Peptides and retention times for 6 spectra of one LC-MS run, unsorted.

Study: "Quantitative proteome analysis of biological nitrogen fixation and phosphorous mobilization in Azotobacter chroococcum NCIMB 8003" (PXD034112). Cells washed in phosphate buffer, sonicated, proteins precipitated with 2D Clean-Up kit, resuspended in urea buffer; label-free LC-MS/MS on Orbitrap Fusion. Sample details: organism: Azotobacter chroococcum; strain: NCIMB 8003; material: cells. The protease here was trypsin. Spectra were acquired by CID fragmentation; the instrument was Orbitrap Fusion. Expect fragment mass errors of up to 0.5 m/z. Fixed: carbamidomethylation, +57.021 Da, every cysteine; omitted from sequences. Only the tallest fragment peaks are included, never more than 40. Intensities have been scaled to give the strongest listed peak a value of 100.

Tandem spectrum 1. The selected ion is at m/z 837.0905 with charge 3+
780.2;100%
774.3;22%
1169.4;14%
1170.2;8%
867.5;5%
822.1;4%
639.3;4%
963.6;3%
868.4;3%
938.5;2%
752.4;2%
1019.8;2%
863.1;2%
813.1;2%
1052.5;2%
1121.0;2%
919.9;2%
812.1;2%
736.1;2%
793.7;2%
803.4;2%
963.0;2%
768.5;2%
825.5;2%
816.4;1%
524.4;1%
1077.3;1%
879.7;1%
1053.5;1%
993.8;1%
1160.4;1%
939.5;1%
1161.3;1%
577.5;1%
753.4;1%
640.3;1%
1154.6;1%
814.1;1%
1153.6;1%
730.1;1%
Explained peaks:
* 639.3 = y5
* 752.4 = y6 +L
* 867.5 = y7 +D
* 938.5 = y8 +A
* 1052.5 = y9 +N
* 863.1 = y15++
* 1019.8 = y18++ +LSI
* 1169.4 = y21++ +PSD
* 780.2 = y21+++
* 822.1 = b16++
* 640.3 = y5 isotope
* 753.4 = y6 isotope
* 939.5 = y8 isotope
* 1053.5 = y9 isotope
Peptide: TAPSDLSITHYGLTNADLDTTFR
Estimated probability: 99%
Could also be: none found
Eluted at 66.3 min

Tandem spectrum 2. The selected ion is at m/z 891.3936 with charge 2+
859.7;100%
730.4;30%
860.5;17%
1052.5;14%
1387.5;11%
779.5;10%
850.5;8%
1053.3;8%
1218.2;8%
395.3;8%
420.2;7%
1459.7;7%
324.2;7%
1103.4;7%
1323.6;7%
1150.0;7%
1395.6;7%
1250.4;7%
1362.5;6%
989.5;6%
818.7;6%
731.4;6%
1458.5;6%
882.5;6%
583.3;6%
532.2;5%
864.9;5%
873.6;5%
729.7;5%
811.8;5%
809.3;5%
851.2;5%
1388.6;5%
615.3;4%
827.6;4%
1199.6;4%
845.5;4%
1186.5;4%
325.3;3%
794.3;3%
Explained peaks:
* 420.2 = y4
* 583.3 = y5 +Y
* 730.4 = y6 +F
* 845.5 = y7 +D
* 989.5 = y9 +SG
* 1103.4 = y10 +N
* 1250.4 = y11 +M[Oxidation]
* 1387.5 = y12 +H
* 1458.5 = y13 +A
* 779.5 = y14++ +V
* 324.2 = b3 +SHV
* 395.3 = b4 +A
* 532.2 = b5 +H
* 1052.5 = b10
* 1199.6 = b11 +F
* 1362.5 = b12 +Y
* 882.5 = p-H2O++
* 731.4 = y6 isotope
* 1053.3 = b10 isotope
* 1388.6 = y12 isotope
Peptide: SHVAHM[Oxidation]NSGDFYGSEK
Estimated probability: 99%
Could also be: none found
Eluted at 22.2 min

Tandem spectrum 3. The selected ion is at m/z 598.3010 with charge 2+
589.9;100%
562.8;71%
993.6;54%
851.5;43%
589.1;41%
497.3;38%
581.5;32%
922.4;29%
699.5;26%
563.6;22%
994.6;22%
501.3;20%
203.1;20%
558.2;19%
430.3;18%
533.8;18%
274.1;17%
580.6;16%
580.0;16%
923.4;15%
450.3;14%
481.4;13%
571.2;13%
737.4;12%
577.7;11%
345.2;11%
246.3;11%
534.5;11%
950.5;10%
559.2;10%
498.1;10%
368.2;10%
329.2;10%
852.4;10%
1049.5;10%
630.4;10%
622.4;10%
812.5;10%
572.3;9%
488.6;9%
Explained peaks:
* 246.3 = y2 +VK
* 450.3 = y4 +GF
* 622.4 = y6 +TA
* 737.4 = y7 +D
* 851.5 = y8 +N
* 922.4 = y9 +A
* 993.6 = y10 +A
* 497.3 = y10++
* 562.8 = y11++ +M
* 203.1 = b2 +AM
* 274.1 = b3 +A
* 345.2 = b4 +A
* 950.5 = b10
* 1049.5 = b11 +V
* 589.1 = p-H2O++
* 852.4 = y8 isotope
* 923.4 = y9 isotope
* 994.6 = y10 isotope
Peptide: AMAANDTAGFVK
Estimated probability: 99%
Could also be: none found
Eluted at 38.7 min

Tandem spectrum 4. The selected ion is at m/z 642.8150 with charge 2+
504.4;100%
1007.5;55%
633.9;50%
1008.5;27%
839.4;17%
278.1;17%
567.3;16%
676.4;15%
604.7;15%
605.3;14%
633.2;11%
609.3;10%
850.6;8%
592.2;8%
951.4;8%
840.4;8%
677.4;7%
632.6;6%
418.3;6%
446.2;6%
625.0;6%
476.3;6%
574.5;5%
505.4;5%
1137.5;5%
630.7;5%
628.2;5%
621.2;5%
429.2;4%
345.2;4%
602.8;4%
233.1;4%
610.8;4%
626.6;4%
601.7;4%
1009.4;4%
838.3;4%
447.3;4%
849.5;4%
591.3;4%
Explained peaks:
* 345.2 = y3 +GLR
* 476.3 = y4 +M
* 605.3 = y5 +E
* 676.4 = y6 +A
* 839.4 = y7 +Y
* 1007.5 = y9 +PA
* 504.4 = y9++
* 278.1 = b2 +YN
* 446.2 = b4 +PA
* 609.3 = b5 +Y
* 429.2 = b4-NH3
* 591.3 = b5-H2O
* 592.2 = b5-NH3
* 418.3 = a4
* 633.9 = p-H2O++
* 677.4 = y6 isotope
* 840.4 = y7 isotope
* 1008.5 = y9 isotope
Peptide: YNPAYAEMGLR
Estimated probability: 99%
Could also be: none found
Eluted at 50.0 min

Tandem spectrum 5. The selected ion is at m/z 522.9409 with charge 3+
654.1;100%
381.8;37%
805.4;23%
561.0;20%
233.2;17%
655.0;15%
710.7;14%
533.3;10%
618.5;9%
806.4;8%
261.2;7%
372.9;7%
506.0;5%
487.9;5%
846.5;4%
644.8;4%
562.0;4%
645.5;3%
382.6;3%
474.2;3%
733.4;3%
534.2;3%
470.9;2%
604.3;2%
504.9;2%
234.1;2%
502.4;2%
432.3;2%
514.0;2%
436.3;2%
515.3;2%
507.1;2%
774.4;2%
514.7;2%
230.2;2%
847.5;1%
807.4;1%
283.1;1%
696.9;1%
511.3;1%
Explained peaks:
* 533.3 = y4
* 381.8 = y6++ +TK
* 561.0 = y9++ +SRD
* 618.5 = y10++ +D
* 654.1 = y11++ +A
* 710.7 = y12++ +L
* 474.2 = y12+++
* 261.2 = b2 +FL
* 805.4 = b7
* 372.9 = y6-H2O++
* 644.8 = y11-H2O++
* 233.2 = a2
* 806.4 = b7 isotope
Peptide: FLADSRDTKTQER
Estimated probability: 99%
Could also be: none found
Eluted at 22.3 min

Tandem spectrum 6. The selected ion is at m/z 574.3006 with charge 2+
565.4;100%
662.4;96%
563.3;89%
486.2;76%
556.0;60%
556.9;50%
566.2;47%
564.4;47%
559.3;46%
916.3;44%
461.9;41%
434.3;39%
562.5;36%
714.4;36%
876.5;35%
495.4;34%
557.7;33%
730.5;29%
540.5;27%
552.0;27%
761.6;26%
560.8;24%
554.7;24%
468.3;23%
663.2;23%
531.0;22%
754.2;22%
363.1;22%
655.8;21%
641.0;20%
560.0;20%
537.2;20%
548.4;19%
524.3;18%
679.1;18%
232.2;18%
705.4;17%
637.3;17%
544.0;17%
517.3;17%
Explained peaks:
* 232.2 = y2 +GR
* 363.1 = y3 +M
* 434.3 = y4 +A
* 563.3 = y5 +E
* 662.4 = y6 +V
* 876.5 = y8 +DV
* 495.4 = y9++ +I
* 531.0 = y10++ +A
* 486.2 = b5
* 714.4 = b7 +VE
* 468.3 = b5-H2O
* 565.4 = p-H2O++
* 663.2 = y6 isotope
Peptide: SAIDVVEAMGR
Estimated probability: 99%
Could also be: none found
Eluted at 60.4 min